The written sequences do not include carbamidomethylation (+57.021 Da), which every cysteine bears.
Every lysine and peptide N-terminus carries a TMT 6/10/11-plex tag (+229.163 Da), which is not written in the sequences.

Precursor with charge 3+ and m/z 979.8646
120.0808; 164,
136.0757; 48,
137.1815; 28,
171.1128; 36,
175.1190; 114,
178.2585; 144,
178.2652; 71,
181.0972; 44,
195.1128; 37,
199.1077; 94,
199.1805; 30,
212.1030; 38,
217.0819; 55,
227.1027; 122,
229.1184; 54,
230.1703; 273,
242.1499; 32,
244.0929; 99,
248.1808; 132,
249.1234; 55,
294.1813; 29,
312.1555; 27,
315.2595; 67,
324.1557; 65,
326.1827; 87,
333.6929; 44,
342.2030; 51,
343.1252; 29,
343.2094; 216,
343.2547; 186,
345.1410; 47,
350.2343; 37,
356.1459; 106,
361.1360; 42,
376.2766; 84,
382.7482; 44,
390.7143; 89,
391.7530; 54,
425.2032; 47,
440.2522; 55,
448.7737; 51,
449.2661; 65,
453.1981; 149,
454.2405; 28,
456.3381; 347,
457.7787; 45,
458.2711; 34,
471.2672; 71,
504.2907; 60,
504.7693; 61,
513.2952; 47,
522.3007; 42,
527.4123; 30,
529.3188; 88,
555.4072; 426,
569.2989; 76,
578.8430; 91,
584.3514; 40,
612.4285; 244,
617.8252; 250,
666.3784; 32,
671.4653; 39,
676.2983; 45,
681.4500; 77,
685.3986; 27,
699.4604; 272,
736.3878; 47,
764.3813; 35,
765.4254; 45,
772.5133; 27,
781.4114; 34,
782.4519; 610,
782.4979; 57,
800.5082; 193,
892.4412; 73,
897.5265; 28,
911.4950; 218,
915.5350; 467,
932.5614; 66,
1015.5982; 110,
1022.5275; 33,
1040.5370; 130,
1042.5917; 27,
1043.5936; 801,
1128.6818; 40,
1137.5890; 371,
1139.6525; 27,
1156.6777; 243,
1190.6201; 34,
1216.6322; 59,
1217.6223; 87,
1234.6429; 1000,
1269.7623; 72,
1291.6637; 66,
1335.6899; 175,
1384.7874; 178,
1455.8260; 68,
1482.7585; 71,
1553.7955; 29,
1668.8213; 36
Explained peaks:
1234.6429,y(11)
1043.5936,b(8)
782.4519,y(7)
915.5350,b(7)
555.4072,b(3)
1137.5890,y(10)
456.3381,b(2)
230.1703,cleaved tag
699.4604,b(5)
617.8252,y(11)²⁺
612.4285,b(4)
1156.6777,b(9)
911.4950,y(8)
343.2094,y(3)
800.5082,b(6)
343.2547,b(1)
1384.7874,b(11)
1335.6899,y(12)
120.0808,Imm-F
453.1981,internal-PPEE
1040.5370,y(9)
227.1027,internal-PE
175.1190,y(1)
1015.5982,a(8)
356.1459,internal-PEE
244.0929,internal-DQ
199.1077,internal-TP
326.1827,y(3)-NH3
1217.6223,y(11)-NH3
681.4500,b(5)-H2O
569.2989,y(10)²⁺
1269.7623,b(10)
471.2672,y(4)
1482.7585,y(13)
1455.8260,b(12)
315.2595,a(1)
324.1557,internal-PPE
1216.6322,y(11)-H2O
782.4979,b(6)-H2O
217.0819,internal-TD
440.2522,internal-PTLQ
249.1234,internal-FT
229.1184,internal-LD
342.2030,internal-LLD
425.2032,internal-TPPE
345.1410,internal-TDQ
765.4254,y(7)-NH3
181.0972,internal-TP-H2O
361.1360,internal-GSTD
1128.6818,a(9)
584.3514,y(5)
671.4653,a(5)
195.1128,internal-PP
1668.8213,y(15)
171.1128,internal-TP-CO
1022.5275,y(9)-H2O
242.1499,internal-QL
527.4123,a(3)
1553.7955,y(14)
897.5265,b(7)-H2O
454.2405,y(4)-NH3
685.3986,y(6)
1139.6525,b(9)-NH3
772.5133,a(6)
Top hit: LLVGSTDQLLDAFTPPEEPTLQPAR
Chance of being right: 0.99
Modifications: only the fixed ones | Calculated mass: 2936.5698 Da | Error: +0.7 ppm | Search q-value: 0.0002 | Source protein: Ribosome biogenesis protein BOP1 (Bop1, G3HWM5) | Protein's organism: Cricetulus griseus

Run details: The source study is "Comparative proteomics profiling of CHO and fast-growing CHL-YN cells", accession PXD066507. Taxon: Cricetulus griseus. Sample conditions: tmt channels: CHO-K1-IgG cells, CHL-YN-IgG cells, lung tissue (triplicates); fraction: 12. Digestion of the proteins employed trypsin. Acquisition details: instrument Orbitrap Fusion Lumos, fragmentation HCD.